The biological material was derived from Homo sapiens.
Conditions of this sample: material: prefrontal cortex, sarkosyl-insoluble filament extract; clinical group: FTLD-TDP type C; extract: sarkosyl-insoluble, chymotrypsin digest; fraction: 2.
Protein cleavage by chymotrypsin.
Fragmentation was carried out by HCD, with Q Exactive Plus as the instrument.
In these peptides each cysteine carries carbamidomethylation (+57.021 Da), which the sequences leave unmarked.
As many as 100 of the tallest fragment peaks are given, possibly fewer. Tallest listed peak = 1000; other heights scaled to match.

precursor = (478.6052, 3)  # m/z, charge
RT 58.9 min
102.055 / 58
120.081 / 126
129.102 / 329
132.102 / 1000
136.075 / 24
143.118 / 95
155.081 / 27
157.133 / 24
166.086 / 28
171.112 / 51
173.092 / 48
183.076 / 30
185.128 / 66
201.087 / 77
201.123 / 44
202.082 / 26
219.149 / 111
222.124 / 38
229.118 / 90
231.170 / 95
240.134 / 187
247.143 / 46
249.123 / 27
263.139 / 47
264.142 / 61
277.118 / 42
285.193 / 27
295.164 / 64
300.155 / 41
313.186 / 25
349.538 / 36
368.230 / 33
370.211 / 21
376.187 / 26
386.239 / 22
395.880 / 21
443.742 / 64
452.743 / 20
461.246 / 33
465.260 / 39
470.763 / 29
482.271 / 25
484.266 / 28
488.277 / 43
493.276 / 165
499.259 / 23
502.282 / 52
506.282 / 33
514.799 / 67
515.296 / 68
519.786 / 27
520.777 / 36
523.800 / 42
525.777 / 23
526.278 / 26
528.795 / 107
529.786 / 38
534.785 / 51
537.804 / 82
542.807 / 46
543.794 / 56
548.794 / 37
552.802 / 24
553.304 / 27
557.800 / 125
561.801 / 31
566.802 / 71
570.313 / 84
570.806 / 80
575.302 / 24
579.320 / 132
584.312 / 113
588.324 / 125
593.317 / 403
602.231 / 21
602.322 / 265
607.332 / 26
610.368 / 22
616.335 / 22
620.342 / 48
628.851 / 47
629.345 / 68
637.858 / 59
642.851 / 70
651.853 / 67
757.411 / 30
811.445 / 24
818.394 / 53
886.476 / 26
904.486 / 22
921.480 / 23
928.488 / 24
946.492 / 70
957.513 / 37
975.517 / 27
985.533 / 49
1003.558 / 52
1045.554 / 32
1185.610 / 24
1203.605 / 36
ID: EKKGGKEFVEAVL 99%
Mods: none; Monoisotopic mass: 1432.7926 Da; Precursor mass error: +0.8 ppm; Explained intensity: 54%; Source protein: Core histone macro-H2A.1 (MACROH2A1, O75367); Species: Homo sapiens; Measured neutral mass: 1432.794 Da
Identified fragments: y1 (132.102), y2 (231.170), b3 (386.239), b8 (904.486), b8++ (452.743), b9 (1003.558), b9++ (502.282), b10++ (566.802), b11++ (602.322), b12++ (651.853), b2-H2O (240.134), b3-H2O (368.230), b5-H2O (482.271), b6-H2O (610.368), b7-H2O++ (370.211), b8-H2O (886.476), b8-H2O++ (443.742), b9-H2O++ (493.276), b10-H2O++ (557.800), b11-H2O++ (593.317), b12-H2O++ (642.851), a1 (102.055), int AV-CO (143.118), int AV (171.112), int EA-CO (173.092), int EA-H2O (183.076), int EA (201.087), int VE-CO (201.123), int FV-CO (219.149), int VE (229.118), int FV (247.143), int EF-CO (249.123), int EF (277.118), int VEA (300.155), int EFV (376.187), imm(F) (120.081)